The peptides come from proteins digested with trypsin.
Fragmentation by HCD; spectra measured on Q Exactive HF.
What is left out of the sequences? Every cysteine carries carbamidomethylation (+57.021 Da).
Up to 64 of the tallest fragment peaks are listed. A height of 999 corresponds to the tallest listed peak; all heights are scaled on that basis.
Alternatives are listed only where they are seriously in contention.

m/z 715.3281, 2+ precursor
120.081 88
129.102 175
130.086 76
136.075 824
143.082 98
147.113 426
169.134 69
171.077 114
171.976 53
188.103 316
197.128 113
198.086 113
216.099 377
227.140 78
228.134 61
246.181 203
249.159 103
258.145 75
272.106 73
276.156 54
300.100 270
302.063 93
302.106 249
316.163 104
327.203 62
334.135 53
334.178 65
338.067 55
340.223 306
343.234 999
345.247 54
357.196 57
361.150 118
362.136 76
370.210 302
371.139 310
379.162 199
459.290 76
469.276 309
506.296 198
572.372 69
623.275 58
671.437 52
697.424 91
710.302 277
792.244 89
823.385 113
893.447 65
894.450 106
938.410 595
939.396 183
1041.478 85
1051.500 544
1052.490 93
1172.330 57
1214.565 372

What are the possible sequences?
NTYLDLSSEMEK 99%

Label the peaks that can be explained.
129.10 is y1-H2O; 130.09 is y1-NH3; 136.08 is immonium Y; 147.11 is y1; 188.10 is a2; 198.09 is b2-H2O; 216.10 is b2; 258.15 is y2-H2O; 276.16 is y2; 361.15 is b3-H2O; 362.14 is b3-NH3; 379.16 is b3; 623.28 is y5; 710.30 is y6; 823.39 is y7; 938.41 is y8; 1051.50 is y9; 1214.57 is y10

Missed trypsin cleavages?
Zero.